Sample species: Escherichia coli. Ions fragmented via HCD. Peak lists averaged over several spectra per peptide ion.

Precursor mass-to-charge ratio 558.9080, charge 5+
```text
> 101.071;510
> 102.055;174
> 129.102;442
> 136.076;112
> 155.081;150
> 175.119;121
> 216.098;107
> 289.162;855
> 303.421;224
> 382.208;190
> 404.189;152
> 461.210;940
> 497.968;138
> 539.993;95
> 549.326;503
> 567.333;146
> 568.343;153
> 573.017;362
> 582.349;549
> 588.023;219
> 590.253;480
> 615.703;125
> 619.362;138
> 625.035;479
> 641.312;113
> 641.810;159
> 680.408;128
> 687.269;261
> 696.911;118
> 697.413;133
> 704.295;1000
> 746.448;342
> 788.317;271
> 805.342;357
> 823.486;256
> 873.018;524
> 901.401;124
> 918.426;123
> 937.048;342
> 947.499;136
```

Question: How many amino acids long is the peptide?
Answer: The peptide is 25 residues long.

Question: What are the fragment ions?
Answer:
y_1 +R	175.119
y_2 +N	289.162
y_3 +D	404.189
y_4 +G	461.210
y_5 +E	590.253
y_6 +N	704.295
y_7 +T	805.342
y_8 +L	918.426
b_6	680.408
b_10++	568.343
b_12++ +KE	696.911
b_13++ +V	746.448
b_13+++	497.968
b_15++ +PG	823.486
b_15+++	549.326
b_16++ +V	873.018
b_16+++	582.349
b_17++ +Q	937.048
b_17+++	625.035
y_6-NH3	687.269
y_7-NH3	788.317
y_8-NH3	901.401
y_12-H2O++	641.312
y_12-NH3++	641.810
int(PG)	155.081
int(TN)	216.098
int(PGVQ)	382.208
immonium Q	101.071
immonium E	102.055
b_12++ 13C	697.413

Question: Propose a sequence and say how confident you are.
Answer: KPVQNLKDVLKEVPGVQLTNEGDNR (almost certain)

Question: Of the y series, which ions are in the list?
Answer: y1, y2, y3, y4, y5, y6, y7 and y8.